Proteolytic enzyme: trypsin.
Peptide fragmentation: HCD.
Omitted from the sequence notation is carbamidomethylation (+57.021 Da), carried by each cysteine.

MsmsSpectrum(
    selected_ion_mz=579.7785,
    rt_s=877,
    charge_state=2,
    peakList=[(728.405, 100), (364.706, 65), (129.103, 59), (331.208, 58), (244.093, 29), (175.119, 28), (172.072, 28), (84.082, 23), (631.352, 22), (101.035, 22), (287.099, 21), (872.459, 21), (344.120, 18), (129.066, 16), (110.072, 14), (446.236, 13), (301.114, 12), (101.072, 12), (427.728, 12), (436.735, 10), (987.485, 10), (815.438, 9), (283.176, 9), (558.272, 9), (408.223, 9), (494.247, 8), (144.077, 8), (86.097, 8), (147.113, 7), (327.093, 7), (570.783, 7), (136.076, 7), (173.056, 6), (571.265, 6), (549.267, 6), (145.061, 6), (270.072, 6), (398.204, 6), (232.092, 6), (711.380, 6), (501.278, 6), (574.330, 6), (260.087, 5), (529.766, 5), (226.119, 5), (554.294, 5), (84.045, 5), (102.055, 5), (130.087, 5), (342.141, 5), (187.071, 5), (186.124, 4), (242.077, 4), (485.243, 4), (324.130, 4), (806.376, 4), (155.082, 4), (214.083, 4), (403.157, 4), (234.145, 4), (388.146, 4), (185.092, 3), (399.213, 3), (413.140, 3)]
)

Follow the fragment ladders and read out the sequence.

Precursor neutral mass is 1157.542 Da (m/z 579.7785, charge state 2+).

y series, reading in from the C-terminus, initial value water plus a proton (19.018):
y1 175.119: +156.101 = R
y 331.208: +156.089 = a gap consistent with R, or G + V
y 446.236: +115.028 = D
y 574.330: +128.094 = K
y 631.352: +57.022 = G
y 728.405: +97.053 = P
y 815.438: +87.033 = S
y 872.459: +57.021 = G
y 987.485: +115.026 = D
MH+ - last y ion: 171.06 = a gap consistent with G + N

Take a proton (1.007) as the start and read the b series from the N-terminus:
b1 101.035: +100.028 = G with the terminal +43.01
b2 172.072: +71.037 = A
b3 287.099: +115.027 = D
b4 344.120: +57.021 = G

Reading, N- to C-terminus: [Carbamyl]-GADGSPGKD[156.089 Da]R (unresolved stretches are given as masses).

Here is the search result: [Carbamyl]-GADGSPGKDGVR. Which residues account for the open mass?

- GV: calculated 156.090, observed 156.089
Whole peptide: calculated 1157.543 Da, measured 1157.542.

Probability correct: 0.99
Annotation: 84.08 immonium K-NH3; 101.04 b1; 144.08 a2; 145.06 GS internal; 155.08 PG internal; 172.07 b2; 173.06 DG internal; 175.12 y1; 185.09 SP internal; 186.12 GK internal; 187.07 AD internal; 242.08 DGS-H2O internal; 244.09 ADG internal; 260.09 DGS internal; 283.18 PGK internal; 287.10 b3; 331.21 y3; 344.12 b4; 364.71 y7++; 398.20 PGKD internal; 399.21 y8-H2O++; 408.22 y8++; 413.14 b5-H2O; 427.73 y9-H2O++; 436.74 y9++; 446.24 y4; 485.24 y10-H2O++; 494.25 y10++; 529.77 y11++; 554.29 PGKDGV internal; 571.27 p-NH3++; 574.33 y5; 631.35 y6; 711.38 y7-NH3; 728.41 y7; 815.44 y8; 872.46 y9; 987.49 y10